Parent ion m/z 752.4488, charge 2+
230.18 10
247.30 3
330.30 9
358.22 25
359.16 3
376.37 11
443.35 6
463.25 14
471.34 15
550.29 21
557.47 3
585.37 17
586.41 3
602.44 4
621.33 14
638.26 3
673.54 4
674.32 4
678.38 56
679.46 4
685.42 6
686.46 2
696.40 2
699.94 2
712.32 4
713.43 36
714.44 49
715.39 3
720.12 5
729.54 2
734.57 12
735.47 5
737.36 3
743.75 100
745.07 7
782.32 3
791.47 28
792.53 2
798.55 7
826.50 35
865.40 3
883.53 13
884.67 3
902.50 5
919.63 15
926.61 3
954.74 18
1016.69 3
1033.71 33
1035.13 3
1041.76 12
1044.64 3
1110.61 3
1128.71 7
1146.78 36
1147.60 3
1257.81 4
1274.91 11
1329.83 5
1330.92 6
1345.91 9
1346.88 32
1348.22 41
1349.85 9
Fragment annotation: 376.37 y1 +K[+229.1629], 463.25 y2 +S, 550.29 y3 +S, 621.33 y4 +A, 678.38 y5 +G, 791.47 y6 +L, 919.63 y7 +Q, 1033.71 y8 +N, 1146.78 y9 +L, 358.22 b1 +[+229.1629]-Q, 471.34 b2 +L, 585.37 b3 +N, 713.43 b4 +Q, 826.50 b5 +L, 883.53 b6 +G, 954.74 b7 +A, 1041.76 b8 +S, 902.50 y7-NH3, 1016.69 y8-NH3, 696.40 b4-NH3, 865.40 b6-H2O, 1110.61 b9-H2O, 330.30 a1, 443.35 a2, 557.47 a3, 685.42 a4, 798.55 a5, 926.61 a7, 743.75 prec-H2O(2+), 359.16 b1 isotope, 586.41 b3 isotope, 679.46 y5 isotope, 792.53 y6 isotope, 884.67 b6 isotope, 1147.60 y9 isotope
Top candidate: [+229.1629]-QLNQLGASSK[+229.1629]
Match confidence: high, 99%
Competing matches: n/a
PTMs: a TMT 6/10/11-plex tag on the N-terminus and a TMT 6/10/11-plex tag on K10; Elemental formula: C59[13C]8H116N16[15N]2O20; Calculated monoisotopic mass: 1502.8822 Da; Share of listed intensity explained: 69%; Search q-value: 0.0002; Taxon: Paratrimastix pyriformis; Neutral mass: 1502.883 Da; Residues the ladder does not order: none

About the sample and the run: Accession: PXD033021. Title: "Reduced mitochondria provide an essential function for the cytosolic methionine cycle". The specimen is from Paratrimastix pyriformis. Digested with trypsin. Fragmentation: CID; instrument: Orbitrap Fusion. Fragments were measured at unit resolution, so match them within 0.5 m/z.